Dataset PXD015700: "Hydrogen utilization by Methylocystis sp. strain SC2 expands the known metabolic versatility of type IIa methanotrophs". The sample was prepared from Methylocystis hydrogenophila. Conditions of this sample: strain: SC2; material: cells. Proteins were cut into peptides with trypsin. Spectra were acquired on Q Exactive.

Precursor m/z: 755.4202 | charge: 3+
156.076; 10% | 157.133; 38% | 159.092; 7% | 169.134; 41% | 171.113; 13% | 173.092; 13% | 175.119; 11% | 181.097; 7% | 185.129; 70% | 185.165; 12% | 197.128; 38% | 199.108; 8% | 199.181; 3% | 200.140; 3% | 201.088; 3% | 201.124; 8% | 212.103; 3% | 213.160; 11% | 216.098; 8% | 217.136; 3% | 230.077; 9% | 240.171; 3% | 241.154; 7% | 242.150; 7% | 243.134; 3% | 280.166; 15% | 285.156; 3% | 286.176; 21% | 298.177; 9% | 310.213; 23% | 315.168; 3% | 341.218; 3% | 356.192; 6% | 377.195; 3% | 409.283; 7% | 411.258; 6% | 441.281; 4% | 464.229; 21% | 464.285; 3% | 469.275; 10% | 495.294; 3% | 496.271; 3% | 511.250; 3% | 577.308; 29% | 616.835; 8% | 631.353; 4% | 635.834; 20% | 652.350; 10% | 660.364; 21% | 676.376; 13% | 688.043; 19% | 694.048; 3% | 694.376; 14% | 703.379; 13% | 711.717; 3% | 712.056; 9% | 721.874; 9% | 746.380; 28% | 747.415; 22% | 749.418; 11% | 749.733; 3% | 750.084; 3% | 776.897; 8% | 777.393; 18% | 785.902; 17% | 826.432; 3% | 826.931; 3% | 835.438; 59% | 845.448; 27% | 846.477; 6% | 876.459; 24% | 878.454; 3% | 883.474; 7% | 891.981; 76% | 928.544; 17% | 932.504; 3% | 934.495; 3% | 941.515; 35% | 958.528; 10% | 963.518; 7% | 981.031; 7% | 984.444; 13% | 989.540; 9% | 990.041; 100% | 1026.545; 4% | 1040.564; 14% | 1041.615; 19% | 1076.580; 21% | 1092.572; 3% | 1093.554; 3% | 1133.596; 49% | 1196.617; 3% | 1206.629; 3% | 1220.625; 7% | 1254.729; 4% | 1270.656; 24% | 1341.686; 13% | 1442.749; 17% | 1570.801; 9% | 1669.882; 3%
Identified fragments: 175.119 is y1 +R, 377.195 is y3 +AM, 464.229 is y4 +S, 577.308 is y5 +I, 676.376 is y6 +V, 747.415 is y7 +A, 876.459 is y8 +E, 989.540 is y9 +I, 1076.580 is y10 +S, 1133.596 is y11 +G, 1270.656 is y12 +H, 635.834 is y12 2+, 1341.686 is y13 +A, 1442.749 is y14 +T, 721.874 is y14 2+, 1570.801 is y15 +Q, 785.902 is y15 2+, 1669.882 is y16 +V, 835.438 is y16 2+, 891.981 is y17 2+ +I, 941.515 is y18 2+ +V, 990.041 is y19 2+ +P, 660.364 is y19 3+, 1040.564 is y20 2+ +T, 694.048 is y20 3+, 185.129 is b2 +LA, 286.176 is b3 +T, 776.897 is y15-H2O 2+, 777.393 is y15-NH3 2+, 826.432 is y16-H2O 2+, 826.931 is y16-NH3 2+, 883.474 is y17-NH3 2+, 932.504 is y18-H2O 2+, 981.031 is y19-H2O 2+, 464.285 is b5-H2O, 157.133 is a2, 749.418 is parent-H2O 3+, 169.134 is int(PV-CO), 171.113 is int(AV), 173.092 is int(AT), 181.097 is int(TP-H2O), 185.165 is int(VI-CO), 197.128 is int(PV), 199.108 is int(TP), 201.088 is int(EA), 201.124 is int(SI), 213.160 is int(VI), 243.134 is int(IE), 280.166 is int(TPV-H2O), 298.177 is int(TPV), 310.213 is int(PVI), 341.218 is int(IVQ), 409.283 is int(PVIV), 411.258 is int(TPVI)
Assignment: LATPVIVQTAHGSIEAVISAMR (0.99)
Modifications: none
Error: +1.3 ppm
Explained intensity: 75%
Bonds covered: 19 of 21
Precursor neutral mass: 2263.239 Da
Order not fixed by the main ion series: L1-A2, A20-M21